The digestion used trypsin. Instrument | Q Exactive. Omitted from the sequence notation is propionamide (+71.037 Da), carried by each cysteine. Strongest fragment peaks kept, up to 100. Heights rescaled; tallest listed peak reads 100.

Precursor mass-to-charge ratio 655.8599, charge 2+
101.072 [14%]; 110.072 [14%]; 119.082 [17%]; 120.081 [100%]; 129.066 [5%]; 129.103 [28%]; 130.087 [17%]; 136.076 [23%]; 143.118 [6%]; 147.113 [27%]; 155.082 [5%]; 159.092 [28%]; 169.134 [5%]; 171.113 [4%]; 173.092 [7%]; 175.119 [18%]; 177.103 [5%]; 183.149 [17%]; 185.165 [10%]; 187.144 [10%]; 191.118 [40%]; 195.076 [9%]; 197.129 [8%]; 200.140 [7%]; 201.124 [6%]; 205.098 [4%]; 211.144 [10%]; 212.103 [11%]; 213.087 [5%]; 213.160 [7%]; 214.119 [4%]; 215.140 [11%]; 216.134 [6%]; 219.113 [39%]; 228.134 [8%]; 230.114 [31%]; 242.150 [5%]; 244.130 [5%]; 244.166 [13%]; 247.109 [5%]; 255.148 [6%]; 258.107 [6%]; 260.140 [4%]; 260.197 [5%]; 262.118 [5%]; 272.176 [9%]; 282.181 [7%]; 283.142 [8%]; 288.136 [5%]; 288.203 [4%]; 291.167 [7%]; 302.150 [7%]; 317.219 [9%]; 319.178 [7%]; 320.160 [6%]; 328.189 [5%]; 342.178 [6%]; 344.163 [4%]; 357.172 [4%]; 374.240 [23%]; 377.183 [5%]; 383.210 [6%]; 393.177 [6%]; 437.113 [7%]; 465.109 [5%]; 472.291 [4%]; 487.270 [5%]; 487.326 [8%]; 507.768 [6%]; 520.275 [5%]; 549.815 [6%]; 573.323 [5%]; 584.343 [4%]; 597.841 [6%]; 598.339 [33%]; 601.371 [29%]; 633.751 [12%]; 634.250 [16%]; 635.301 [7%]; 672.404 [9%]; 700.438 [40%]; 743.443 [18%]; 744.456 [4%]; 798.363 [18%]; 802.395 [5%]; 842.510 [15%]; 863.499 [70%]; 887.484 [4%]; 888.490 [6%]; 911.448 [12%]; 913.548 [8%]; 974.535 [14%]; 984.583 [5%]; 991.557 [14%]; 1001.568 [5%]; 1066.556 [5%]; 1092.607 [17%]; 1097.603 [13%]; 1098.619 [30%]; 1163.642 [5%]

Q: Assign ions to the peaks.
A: {"y1": 147.113, "y2": 260.197, "y3": 317.219, "y4": 374.240, "y5": 487.326, "y6": 601.371, "y7": 700.438, "y8": 863.499, "y9": 991.557, "y10": 1092.607, "y11": 1163.642, "b2": 219.113, "b3": 320.160, "y1-H2O": 129.103, "y1-NH3": 130.087, "y6-NH3": 584.343, "y9-NH3": 974.535, "y11-H2O++": 573.323, "b3-H2O": 302.150, "a2": 191.118, "int. LG-CO": 143.118, "int. AT-H2O": 155.082, "int. LG": 171.113, "int. AT": 173.092, "int. NL-CO": 200.140, "int. TQ-H2O": 212.103, "int. VN": 214.119, "int. NL": 228.134, "int. TQ": 230.114, "int. NLGG": 342.178, "int. YVN": 377.183, "int. TQY": 393.177, "immonium Q": 101.072, "immonium F": 120.081, "immonium Y": 136.076}

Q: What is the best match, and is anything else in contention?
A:
  FATQYVNLGGIK, near certain, 99%

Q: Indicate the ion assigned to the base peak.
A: The m/z 120.081 peak is immonium F, meaning the immonium ion of phenylalanine.

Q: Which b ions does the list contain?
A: b2 and b3.